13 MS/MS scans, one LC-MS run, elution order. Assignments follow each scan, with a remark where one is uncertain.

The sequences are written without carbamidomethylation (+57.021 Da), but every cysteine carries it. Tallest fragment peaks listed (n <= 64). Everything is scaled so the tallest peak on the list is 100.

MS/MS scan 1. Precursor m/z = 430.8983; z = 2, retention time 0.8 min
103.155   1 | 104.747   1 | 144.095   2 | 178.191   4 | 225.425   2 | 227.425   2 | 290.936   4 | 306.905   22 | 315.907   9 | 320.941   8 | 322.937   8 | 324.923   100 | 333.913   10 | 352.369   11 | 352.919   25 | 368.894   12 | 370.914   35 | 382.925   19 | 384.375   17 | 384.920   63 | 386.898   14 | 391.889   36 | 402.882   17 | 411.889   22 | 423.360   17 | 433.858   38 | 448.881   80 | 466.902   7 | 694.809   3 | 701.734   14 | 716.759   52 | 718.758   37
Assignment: not identified

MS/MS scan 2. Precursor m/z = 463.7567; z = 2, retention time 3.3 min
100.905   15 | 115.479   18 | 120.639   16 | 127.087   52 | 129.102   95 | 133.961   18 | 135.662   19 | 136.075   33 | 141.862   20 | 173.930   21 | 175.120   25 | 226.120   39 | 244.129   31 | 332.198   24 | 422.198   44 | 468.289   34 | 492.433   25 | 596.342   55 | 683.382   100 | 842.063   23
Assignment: DKSGAPPVR (prob. 85%)
Modifications: none | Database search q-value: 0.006 | Residues the ladder does not order: D1-K2, G4-A5, P6-V8
Peaks accounted for:
175.120  y1
226.120  b2-H2O
244.129  b2
468.289  y4
596.342  y6
683.382  y7

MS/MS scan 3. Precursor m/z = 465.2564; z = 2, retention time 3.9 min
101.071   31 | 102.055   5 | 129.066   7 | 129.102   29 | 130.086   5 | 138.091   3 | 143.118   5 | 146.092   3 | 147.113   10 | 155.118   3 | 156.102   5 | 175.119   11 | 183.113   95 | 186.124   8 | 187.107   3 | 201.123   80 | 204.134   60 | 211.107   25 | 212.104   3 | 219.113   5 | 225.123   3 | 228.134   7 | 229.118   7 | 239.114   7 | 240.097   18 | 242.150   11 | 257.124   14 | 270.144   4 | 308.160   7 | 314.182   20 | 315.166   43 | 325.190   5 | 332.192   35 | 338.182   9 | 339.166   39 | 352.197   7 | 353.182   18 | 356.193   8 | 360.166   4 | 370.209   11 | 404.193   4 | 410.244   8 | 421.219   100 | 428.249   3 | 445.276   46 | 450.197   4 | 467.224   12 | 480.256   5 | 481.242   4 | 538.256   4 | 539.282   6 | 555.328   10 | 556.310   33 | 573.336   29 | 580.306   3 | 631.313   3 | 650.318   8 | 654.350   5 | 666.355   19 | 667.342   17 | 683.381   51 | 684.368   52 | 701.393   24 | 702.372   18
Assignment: EVQQLQGK (prob. 90%)
Modifications: none | Residues the ladder does not order: E1-V2
Peaks accounted for:
101.071  imm. Q
102.055  a1
129.102  y1-H2O
130.086  y1-NH3
147.113  y1
186.124  y2-H2O
187.107  y2-NH3
201.123  a2
204.134  y2
211.107  b2-H2O
228.134  int VQ
229.118  b2
242.150  int QL
257.124  int QQ
314.182  y3-H2O
315.166  y3-NH3
332.192  y3
339.166  b3-H2O
356.193  int VQQ
370.209  int QQL
428.249  y4-NH3
445.276  y4
467.224  b4-H2O
556.310  y5-NH3
573.336  y5
580.306  b5-H2O
684.368  y6-NH3
701.393  y6

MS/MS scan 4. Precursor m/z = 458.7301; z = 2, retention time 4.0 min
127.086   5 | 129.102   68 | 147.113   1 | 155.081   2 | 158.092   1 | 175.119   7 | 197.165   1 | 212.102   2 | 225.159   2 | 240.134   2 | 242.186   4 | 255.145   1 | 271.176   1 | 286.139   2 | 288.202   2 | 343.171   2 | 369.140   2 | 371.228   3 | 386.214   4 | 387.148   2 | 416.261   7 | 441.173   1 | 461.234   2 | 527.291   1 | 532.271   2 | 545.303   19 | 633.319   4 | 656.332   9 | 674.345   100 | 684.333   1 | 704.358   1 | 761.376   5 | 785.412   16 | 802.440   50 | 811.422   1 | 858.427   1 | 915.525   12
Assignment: unknown

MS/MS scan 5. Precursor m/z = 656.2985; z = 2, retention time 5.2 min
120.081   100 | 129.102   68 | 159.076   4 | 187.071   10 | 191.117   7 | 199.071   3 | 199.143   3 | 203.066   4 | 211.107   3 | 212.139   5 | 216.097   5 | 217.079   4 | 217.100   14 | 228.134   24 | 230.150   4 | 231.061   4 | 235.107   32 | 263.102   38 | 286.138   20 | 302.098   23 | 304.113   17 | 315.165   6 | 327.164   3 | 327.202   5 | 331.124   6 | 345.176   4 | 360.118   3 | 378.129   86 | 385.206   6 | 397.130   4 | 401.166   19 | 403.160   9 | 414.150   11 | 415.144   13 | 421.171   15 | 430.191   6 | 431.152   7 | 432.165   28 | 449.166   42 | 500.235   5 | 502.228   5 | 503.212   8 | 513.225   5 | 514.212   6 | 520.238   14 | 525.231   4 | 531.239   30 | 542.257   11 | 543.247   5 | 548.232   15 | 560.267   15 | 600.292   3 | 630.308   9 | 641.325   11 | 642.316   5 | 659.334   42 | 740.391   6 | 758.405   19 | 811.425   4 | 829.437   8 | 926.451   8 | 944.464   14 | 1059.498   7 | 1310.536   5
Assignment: unknown

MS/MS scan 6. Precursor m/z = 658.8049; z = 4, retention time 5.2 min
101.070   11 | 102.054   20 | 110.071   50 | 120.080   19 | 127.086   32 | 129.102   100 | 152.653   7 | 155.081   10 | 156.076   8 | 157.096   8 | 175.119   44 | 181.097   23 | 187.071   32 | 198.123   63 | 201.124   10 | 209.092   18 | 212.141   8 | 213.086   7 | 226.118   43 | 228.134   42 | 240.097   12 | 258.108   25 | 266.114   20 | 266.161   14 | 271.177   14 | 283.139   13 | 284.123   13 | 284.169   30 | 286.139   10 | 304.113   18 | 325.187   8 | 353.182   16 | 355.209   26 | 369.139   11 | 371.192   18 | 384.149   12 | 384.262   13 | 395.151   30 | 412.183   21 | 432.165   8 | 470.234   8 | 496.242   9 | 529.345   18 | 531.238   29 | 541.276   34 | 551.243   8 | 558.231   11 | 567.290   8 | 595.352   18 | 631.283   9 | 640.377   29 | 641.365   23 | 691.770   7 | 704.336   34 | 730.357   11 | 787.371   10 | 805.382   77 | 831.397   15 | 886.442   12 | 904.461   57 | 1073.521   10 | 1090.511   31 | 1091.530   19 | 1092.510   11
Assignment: not identified

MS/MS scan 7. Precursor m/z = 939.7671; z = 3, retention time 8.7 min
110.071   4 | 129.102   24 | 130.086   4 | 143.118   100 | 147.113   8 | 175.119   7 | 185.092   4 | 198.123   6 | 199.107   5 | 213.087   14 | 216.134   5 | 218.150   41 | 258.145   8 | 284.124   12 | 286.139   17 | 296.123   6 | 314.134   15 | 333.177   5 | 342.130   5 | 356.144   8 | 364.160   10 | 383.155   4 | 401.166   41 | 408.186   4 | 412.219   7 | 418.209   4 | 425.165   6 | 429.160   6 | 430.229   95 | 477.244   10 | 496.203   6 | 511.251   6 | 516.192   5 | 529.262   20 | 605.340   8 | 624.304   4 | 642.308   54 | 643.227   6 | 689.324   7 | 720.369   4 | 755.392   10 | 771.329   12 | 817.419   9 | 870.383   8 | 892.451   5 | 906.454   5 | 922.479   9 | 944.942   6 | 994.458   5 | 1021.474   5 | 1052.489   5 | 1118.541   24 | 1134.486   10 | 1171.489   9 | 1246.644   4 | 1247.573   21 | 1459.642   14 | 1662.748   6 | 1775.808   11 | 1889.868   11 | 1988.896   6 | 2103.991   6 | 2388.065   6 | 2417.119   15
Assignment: not identified

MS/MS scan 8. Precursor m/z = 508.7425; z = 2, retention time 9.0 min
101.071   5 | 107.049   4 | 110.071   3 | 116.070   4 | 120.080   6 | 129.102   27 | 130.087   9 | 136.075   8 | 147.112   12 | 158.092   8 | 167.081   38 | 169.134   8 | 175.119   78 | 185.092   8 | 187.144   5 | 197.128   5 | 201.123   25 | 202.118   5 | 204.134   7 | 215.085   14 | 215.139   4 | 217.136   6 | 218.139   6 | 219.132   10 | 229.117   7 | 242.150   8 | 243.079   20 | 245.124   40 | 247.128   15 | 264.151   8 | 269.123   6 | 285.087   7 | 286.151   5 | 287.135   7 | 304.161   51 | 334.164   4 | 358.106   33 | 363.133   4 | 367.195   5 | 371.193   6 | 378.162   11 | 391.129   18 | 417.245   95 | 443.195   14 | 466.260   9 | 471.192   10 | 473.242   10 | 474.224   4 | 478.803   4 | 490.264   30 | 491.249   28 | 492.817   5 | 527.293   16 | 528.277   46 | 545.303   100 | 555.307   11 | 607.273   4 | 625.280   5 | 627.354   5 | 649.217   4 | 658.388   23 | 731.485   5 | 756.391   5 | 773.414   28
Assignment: unassigned

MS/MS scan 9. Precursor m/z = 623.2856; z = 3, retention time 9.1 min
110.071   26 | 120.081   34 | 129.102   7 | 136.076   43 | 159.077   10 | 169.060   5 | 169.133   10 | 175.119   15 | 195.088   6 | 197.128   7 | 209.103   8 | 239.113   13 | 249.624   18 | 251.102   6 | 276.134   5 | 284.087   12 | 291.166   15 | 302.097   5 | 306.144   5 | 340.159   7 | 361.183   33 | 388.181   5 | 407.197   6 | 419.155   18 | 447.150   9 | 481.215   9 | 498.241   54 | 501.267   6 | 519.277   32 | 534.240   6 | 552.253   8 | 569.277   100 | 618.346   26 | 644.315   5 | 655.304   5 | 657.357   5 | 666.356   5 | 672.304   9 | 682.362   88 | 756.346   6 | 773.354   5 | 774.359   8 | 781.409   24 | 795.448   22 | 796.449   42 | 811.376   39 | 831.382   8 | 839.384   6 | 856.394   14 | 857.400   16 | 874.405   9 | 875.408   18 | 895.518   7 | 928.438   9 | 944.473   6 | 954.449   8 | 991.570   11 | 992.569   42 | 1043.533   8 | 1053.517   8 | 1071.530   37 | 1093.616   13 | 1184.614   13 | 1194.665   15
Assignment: unidentified

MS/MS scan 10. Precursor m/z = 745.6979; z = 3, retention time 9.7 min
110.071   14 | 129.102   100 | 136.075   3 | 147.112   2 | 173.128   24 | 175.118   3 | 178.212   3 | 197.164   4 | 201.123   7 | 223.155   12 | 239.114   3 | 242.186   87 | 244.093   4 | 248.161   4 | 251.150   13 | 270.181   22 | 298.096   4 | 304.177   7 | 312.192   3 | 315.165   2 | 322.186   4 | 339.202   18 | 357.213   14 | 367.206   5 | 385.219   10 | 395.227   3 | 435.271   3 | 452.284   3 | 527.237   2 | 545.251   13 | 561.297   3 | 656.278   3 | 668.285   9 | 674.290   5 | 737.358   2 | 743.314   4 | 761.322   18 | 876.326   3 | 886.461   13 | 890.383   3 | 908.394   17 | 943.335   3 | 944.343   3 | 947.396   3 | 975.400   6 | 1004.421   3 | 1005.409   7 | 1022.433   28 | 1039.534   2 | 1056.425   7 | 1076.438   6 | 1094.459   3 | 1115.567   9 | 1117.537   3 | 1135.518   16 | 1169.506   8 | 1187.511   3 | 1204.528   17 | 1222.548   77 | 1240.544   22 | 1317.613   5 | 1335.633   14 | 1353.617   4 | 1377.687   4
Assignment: none found

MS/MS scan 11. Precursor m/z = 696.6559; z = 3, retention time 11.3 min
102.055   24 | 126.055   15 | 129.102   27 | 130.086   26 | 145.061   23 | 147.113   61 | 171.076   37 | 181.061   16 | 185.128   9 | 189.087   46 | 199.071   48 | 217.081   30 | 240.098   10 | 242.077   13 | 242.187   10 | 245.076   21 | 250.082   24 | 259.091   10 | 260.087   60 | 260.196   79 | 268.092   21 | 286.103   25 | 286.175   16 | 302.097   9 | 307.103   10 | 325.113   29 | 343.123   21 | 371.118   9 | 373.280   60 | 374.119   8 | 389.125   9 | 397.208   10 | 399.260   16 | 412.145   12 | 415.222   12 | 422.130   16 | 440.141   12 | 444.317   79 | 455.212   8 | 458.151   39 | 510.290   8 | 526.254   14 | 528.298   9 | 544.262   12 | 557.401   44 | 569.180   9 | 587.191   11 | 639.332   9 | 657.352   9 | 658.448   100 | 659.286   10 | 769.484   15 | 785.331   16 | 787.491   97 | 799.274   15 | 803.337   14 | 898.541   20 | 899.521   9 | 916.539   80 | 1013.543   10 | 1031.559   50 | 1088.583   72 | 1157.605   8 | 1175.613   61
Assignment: no confident match

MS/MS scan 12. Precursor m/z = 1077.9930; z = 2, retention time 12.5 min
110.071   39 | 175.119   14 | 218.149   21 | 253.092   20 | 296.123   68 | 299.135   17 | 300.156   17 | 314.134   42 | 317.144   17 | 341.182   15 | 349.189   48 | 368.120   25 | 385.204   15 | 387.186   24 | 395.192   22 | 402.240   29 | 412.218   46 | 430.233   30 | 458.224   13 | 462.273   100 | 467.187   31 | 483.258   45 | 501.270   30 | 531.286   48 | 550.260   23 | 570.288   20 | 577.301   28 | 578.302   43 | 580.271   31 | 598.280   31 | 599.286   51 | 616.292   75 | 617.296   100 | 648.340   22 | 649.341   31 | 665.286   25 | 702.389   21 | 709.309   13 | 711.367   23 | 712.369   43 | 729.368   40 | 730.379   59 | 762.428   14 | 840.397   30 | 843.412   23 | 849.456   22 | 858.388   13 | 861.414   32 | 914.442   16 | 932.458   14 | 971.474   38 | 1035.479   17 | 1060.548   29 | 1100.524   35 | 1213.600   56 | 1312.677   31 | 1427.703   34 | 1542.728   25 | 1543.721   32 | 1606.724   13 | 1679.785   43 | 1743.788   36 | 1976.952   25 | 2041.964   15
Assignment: no peptide assigned

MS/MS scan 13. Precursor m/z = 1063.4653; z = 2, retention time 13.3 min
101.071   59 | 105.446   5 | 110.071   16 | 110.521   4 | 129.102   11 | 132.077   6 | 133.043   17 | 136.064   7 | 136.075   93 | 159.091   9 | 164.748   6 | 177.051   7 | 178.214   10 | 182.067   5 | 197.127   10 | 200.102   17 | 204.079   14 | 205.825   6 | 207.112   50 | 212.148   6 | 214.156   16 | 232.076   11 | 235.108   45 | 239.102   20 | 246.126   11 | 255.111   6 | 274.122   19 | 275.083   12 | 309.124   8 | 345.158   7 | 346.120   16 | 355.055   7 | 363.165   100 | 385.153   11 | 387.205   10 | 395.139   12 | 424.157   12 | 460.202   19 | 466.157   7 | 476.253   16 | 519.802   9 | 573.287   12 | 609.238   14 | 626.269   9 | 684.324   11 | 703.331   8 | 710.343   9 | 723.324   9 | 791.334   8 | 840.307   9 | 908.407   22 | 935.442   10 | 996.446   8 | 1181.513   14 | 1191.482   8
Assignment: YAQICLWIHGNDANCAYG (prob. 65%)
Peaks accounted for:
101.071  imm. Q
110.071  imm. H
133.043  imm. C(cam)
136.075  imm. Y
159.091  imm. W
200.102  int AQ
204.079  int CA-CO
207.112  a2
232.076  int CA
235.108  b2
239.102  y2
246.126  int IC-CO
274.122  int IC
275.083  int NC
345.158  b3-H2O
346.120  int ANC
363.165  b3
387.205  int ICL
395.139  int CAY
424.157  int HGND
460.202  int CLW
476.253  b4
573.287  int ICLW
935.442  b7
1191.482  y11

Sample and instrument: Enzyme used for proteolysis: trypsin. The instrument used was Orbitrap Fusion Lumos.